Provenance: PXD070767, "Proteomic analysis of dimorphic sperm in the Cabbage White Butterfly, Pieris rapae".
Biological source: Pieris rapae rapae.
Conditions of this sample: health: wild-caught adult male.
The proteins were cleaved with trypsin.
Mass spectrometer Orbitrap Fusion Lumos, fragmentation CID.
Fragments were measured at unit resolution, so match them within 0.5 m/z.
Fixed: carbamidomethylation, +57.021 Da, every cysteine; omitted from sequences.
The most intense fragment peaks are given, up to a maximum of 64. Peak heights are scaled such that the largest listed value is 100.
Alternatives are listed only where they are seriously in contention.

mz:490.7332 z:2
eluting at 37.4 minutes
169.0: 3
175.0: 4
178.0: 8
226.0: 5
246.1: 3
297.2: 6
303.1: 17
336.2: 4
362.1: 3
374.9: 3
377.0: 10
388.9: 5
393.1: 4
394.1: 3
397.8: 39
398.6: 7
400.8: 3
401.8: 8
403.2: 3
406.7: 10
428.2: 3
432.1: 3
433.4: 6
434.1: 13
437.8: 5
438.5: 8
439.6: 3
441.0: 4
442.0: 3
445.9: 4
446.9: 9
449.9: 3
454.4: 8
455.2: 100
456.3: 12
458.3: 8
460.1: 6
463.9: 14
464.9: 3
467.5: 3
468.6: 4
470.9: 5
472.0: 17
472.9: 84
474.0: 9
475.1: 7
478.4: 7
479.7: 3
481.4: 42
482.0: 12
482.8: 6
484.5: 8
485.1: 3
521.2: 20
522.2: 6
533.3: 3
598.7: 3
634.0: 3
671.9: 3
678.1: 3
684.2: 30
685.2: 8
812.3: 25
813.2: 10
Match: APQYSMGAR (high)
Modified residues: none | Calculated mass: 979.4546 Da | Mass error: -2.8 ppm | Bond coverage: 8 of 8 | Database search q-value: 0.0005 | Precursor neutral mass: 979.452 Da
Interpreted peaks: 455.2 -> y8^2, 481.4 -> p-H2O^2, 397.8 -> y7-H2O^2, 684.2 -> y6, 812.3 -> y7, 521.2 -> y5, 303.1 -> y3, 434.1 -> y4, 406.7 -> y7^2, 813.2 -> y7 13C, 685.2 -> y6 13C, 297.2 -> b3, 460.1 -> b4, 522.2 -> y5 13C, 175.0 -> y1, 169.0 -> b2, 246.1 -> y2